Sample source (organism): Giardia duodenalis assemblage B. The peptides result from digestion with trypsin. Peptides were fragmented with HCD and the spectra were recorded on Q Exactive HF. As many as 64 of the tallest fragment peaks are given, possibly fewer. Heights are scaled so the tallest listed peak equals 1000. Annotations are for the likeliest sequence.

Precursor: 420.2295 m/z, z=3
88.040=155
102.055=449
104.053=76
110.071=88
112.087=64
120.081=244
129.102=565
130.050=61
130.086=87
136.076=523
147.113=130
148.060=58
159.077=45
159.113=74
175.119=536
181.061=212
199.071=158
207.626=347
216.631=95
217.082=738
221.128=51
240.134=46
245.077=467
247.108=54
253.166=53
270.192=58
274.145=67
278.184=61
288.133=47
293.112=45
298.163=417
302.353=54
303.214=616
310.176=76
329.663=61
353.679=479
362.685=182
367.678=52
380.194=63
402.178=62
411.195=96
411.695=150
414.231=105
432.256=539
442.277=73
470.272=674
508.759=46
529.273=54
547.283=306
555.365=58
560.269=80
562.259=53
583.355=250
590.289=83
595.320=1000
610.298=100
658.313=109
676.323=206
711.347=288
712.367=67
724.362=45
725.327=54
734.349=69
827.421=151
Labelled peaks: {"88.040": "imm. D", "102.055": "imm. E", "112.087": "imm. R-17", "175.119": "y1", "207.626": "y3-18^2", "216.631": "y3^2", "253.166": "b2-17", "270.192": "b2", "274.145": "y4^2", "303.214": "y2", "329.663": "y5-18^2", "414.231": "p-18^3", "432.256": "y3", "442.277": "a4", "470.272": "b4", "529.273": "y4-18", "547.283": "y4", "583.355": "b5", "658.313": "y5-18", "676.323": "y5", "827.421": "b7"}
Possible identities:
* LRAEIEDEKR: almost certain
Modified residues: none; Elemental formula: C52H91N17O19; Intensity explained: 40%; Cleavages seen: 7 of 9; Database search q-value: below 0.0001; Order not shown by the fragments: L1-R2, A3-E4